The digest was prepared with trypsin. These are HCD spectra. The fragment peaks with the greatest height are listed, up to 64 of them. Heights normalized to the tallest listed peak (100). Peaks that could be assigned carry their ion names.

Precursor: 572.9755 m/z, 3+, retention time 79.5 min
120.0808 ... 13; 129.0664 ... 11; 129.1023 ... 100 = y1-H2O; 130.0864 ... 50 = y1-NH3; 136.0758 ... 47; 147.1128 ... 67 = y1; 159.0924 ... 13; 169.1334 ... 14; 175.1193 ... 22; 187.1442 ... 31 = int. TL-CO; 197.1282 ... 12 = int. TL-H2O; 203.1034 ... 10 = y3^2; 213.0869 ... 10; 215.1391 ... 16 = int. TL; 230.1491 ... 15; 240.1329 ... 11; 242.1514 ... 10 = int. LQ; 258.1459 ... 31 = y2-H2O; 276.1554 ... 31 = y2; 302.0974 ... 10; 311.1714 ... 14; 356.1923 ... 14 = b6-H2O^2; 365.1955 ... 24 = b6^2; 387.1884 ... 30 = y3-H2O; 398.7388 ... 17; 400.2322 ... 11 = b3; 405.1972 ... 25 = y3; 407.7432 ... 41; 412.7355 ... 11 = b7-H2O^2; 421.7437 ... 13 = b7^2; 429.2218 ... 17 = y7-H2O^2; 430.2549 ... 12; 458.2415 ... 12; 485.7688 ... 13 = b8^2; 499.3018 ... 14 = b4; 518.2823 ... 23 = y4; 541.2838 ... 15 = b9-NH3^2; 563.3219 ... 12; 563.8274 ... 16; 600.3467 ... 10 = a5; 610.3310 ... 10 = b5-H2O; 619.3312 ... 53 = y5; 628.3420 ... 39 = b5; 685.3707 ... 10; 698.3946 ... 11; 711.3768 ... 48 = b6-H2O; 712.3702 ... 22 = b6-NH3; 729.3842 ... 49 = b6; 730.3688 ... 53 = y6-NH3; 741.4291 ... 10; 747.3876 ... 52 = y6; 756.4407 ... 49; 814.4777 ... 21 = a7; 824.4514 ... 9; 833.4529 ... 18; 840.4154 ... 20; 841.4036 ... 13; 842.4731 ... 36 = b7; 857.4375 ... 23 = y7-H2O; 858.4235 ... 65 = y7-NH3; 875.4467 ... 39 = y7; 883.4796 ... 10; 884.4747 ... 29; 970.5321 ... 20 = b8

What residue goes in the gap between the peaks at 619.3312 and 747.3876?
With a residue mass of 128.0586, glutamine (Q) matches the gap of 128.0564.

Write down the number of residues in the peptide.
The peptide is 14 residues long.

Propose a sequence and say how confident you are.
  KRDVETLQQTIEEK 99%